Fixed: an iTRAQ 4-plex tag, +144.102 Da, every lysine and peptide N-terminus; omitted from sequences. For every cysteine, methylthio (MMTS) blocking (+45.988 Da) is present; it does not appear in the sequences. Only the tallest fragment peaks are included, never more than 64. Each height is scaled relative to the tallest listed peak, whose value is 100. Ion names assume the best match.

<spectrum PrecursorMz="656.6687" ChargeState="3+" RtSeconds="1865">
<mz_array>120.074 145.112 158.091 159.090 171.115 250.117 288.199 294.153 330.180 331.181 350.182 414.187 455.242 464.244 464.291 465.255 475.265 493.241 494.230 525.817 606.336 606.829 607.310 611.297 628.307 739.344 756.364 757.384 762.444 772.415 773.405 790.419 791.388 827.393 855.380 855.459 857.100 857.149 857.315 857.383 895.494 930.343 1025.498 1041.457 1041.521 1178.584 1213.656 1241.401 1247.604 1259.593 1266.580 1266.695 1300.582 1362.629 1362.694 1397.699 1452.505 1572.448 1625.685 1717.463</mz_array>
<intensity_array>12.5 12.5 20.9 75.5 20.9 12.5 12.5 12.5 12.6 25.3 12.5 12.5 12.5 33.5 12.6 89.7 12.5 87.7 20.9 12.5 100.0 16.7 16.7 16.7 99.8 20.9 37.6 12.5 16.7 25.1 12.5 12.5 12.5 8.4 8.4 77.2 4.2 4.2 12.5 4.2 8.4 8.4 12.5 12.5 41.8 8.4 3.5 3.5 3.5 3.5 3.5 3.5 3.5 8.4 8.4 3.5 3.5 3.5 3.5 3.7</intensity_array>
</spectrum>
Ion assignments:
y6	628.31
y7 +Q	756.36
y9 +WV	1041.52
y10 +H	1178.58
b4	606.34
b6 +PS	790.42
b7++ +H	464.24
y1-NH3	158.09
y6-NH3	611.30
y7-NH3	739.34
y11-H2O	1247.60
b6-H2O	772.42
b6-NH3	773.41
b7-H2O++	455.24
a3	465.26
immonium W	159.09
Best match: ANYIPSHWVQPGQGNR (confidence 0.90)
PTMs: only the fixed ones
Precursor mass error: -2.1 ppm
Bonds covered: 5 of 15
Protein: Plant basic secretory protein (BSP) family protein (COLO4_32581, A0A1R3GYR9)
Location: 134-149
Order not fixed by the main ion series: A1-I4, P5-S6, W8-V9, P11-R16

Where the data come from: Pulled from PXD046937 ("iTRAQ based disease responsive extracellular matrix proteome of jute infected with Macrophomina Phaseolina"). Sample organism: Corchorus olitorius. The study asks how the extracellular matrix (cell wall) proteome of jute seedlings changes over time after infection with the stem rot fungus Macrophomina phaseolina. An uninfected control and samples taken at 24, 48 and 96 hours post infection were labelled with iTRAQ 4-plex, pooled, split by SCX into eight fractions and analysed by LC-MS/MS, with four biological replicates described. ECM proteins extracted with CaCl2 buffer from seedlings, acetone washed, trypsin digested, iTRAQ 4-plex labelled, pooled, SCX fractionated into 8 fractions, nanoLC-MS/MS on TripleTOF 6600 in IDA mode. The sample: run type: fraction series; material: seedling extracellular matrix; extract: CaCl2-extracted cell wall proteins; itraq mix: uninfected control (114), Macrophomina phaseolina infected 24 h (115), 48 h (116), 96 h (117); fraction: SCX fraction 2. The digest was prepared with trypsin. Data acquired on TripleTOF 6600.